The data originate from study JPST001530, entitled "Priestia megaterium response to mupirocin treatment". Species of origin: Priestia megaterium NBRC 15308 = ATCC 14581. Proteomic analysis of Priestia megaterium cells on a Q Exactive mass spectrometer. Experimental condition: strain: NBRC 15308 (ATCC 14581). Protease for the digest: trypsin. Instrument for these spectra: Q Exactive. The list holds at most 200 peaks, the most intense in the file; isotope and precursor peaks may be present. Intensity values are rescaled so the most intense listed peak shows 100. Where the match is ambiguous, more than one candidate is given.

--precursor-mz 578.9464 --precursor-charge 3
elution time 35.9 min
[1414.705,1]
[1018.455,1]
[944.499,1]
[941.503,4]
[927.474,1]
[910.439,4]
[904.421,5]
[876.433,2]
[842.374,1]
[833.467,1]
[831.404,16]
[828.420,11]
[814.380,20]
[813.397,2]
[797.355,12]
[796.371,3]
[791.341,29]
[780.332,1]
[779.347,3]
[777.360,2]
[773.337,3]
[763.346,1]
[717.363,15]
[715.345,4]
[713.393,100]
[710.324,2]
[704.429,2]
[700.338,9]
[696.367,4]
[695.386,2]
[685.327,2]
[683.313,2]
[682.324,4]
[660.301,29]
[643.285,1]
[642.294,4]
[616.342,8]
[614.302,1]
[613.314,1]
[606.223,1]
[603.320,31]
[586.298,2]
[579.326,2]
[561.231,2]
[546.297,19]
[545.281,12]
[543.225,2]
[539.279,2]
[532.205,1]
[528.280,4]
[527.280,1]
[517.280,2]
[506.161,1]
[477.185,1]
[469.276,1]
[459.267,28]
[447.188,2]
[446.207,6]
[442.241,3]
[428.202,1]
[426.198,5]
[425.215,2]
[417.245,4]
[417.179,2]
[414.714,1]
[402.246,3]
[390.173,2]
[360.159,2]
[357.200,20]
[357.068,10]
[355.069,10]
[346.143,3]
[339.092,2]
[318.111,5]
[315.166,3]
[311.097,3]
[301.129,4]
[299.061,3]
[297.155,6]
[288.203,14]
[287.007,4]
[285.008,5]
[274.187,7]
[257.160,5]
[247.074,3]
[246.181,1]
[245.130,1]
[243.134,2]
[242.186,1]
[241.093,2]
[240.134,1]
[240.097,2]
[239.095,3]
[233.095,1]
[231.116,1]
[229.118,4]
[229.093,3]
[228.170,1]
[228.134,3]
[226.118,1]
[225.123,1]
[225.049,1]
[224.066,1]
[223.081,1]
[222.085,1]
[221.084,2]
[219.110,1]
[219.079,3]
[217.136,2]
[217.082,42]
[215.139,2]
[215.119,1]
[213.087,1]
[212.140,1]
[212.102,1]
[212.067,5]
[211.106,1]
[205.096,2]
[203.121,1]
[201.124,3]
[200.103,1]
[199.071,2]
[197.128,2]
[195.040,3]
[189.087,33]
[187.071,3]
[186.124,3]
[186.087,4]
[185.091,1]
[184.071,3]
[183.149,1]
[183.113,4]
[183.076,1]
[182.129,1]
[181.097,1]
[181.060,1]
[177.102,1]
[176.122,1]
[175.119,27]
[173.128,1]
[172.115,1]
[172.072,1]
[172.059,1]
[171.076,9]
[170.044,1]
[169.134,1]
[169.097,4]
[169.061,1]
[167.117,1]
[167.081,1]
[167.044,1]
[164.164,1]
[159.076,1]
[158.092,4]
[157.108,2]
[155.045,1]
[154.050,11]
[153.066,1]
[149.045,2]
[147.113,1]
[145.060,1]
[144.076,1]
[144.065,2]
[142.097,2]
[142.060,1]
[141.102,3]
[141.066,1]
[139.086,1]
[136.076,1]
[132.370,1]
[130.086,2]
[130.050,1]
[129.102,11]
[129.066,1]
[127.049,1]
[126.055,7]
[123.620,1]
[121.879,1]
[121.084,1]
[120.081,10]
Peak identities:
| m/z | ion |
|---|---|
| 175.119 | y1 |
| 274.187 | y2 |
| 402.246 | y3 |
| 459.267 | y4 |
| 546.297 | y5 |
| 603.320 | y6 |
| 717.363 | y7 |
| 831.404 | y8 |
| 186.124 | b2 |
| 315.166 | b3 |
| 446.207 | b4 |
| 660.301 | b6 |
| 791.341 | b7 |
| 904.421 | b8 |
| 157.108 | y1-H2O |
| 158.092 | y1-NH3 |
| 257.160 | y2-NH3 |
| 442.241 | y4-NH3 |
| 586.298 | y6-NH3 |
| 700.338 | y7-NH3 |
| 813.397 | y8-H2O |
| 814.380 | y8-NH3 |
| 169.097 | b2-NH3 |
| 297.155 | b3-H2O |
| 642.294 | b6-H2O |
| 773.337 | b7-H2O |
| 763.346 | a7 |
| 876.433 | a8 |
| 318.111 | internal-GEM |
| 346.143 | internal-MVD |
| 360.159 | internal-EMV |
| 417.179 | internal-GEMV |
| 477.185 | internal-MVDM |
| 176.122 | y1 13C |
Proposed sequence: KGEMVDMINNGSGQVR (confidence 99%)
Elemental formula: C69H119N23O25S2; Bond coverage: 13 of 15; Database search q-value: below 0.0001; Protein's organism: Priestia megaterium; Measured neutral mass: 1733.817 Da; Residues whose order the peaks leave open: K1-G2, V5-D6